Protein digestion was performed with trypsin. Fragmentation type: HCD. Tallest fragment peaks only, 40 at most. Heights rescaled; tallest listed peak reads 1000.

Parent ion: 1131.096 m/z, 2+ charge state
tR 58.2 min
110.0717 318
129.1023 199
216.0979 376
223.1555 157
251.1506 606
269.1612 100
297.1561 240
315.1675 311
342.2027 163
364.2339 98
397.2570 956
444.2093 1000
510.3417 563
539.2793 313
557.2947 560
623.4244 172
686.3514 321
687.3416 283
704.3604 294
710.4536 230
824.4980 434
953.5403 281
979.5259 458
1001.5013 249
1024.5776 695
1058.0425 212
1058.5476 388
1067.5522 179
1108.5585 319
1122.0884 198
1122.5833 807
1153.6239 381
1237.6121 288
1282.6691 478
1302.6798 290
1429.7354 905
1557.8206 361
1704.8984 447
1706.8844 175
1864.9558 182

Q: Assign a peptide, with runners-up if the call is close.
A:
1. NTVEIFKFEEAENSLLHLK (0.99)

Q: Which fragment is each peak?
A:
imm H 110.0717
y1-H2O 129.1023
b2 216.0979
internal LH-CO 223.1555
internal LH 251.1506
b3-H2O 297.1561
b3 315.1675
internal VEI 342.2027
internal LLH 364.2339
y3 397.2570
b4 444.2093
y4 510.3417
b5-H2O 539.2793
b5 557.2947
y5 623.4244
b6-H2O 686.3514
b6-NH3 687.3416
b6 704.3604
y6 710.4536
y7 824.4980
y8 953.5403
b8 979.5259
b17^2+ 1001.5013
y9 1024.5776
b18^2+ 1058.0425
b18^2+ isotope 1058.5476
b9 1108.5585
precursor-H2O^2+ 1122.0884
precursor-NH3^2+ 1122.5833
y10 1153.6239
b10 1237.6121
y11 1282.6691
y12 1429.7354
y13 1557.8206
y14 1704.8984
b16 1864.9558

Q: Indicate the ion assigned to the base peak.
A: m/z 444.2093 is labelled b4, which refers to the first 4 residues (NTVE), charge 1+.

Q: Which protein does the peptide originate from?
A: Serum paraoxonase/arylesterase 2 (PON2, Q15165), residues 138 to 156.

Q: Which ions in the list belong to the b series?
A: b2, b3, b4, b5, b6, b8, b9, b10, b16, b17 and b18.